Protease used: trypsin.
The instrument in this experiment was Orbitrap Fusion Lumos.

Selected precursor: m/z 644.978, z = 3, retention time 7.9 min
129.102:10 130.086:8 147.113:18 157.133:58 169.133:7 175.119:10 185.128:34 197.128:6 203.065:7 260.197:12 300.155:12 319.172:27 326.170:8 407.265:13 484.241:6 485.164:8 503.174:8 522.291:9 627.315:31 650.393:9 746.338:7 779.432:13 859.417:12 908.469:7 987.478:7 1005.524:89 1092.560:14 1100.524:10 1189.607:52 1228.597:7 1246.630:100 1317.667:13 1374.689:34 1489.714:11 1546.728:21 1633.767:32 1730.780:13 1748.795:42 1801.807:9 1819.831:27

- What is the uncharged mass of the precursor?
  In daltons, 1931.912, from (m/z − 1.00728) × 3.

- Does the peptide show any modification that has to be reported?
  None.

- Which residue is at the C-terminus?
  Lysine, written K.

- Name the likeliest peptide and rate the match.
  LADSGDGAGPSPEEKDFLK
ID confidence: confident
Alternatives: none in contention

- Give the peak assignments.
  y1-H2O	129.10
y1-NH3	130.09
y1	147.11
a2	157.13
b2	185.13
int. DS	203.07
y2	260.20
b3	300.16
y3	407.27
int. PEEK	484.24
y4	522.29
int. PEEKDF	746.34
y6	779.43
y7	908.47
y8	1005.52
y9	1092.56
y10	1189.61
y11	1246.63
y12	1317.67
y13	1374.69
y14	1489.71
y15	1546.73
y16	1633.77
y17-H2O	1730.78
y17	1748.80
y18-H2O	1801.81
y18	1819.83

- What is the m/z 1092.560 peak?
  Ion: y9. m/z: 1092.560. Corresponds to the last 9 residues (SPEEKDFLK), charge 1+.